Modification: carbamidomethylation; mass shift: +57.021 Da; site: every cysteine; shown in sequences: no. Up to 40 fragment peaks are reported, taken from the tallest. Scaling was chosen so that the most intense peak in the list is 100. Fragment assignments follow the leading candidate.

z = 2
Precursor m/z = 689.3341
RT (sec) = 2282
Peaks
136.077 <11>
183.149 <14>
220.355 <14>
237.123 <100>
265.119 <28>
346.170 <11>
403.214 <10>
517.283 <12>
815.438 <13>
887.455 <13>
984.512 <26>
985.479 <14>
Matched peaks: 136.077 imm(Y), 237.123 a2, 265.119 b2, 517.283 y5, 887.455 y8, 984.512 y9
Leading candidate: TYEPLQENGQAK [good]
Mods: none
Formula: C59H92N16O22
Calculated monoisotopic mass: 1376.6572 Da
Intensity explained: 71%
Bonds covered: 4 of 11
Residues whose order the peaks leave open: T1-Y2, L5-E7, N8-K12

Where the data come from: Organism(s): Streptococcus pneumoniae TIGR4. Sample details: strain: TIGR4; material: purified 70S ribosome; extract: in-gel trypsin digest, three gel slices. Proteolysis was carried out with trypsin. Acquired on Q Exactive HF.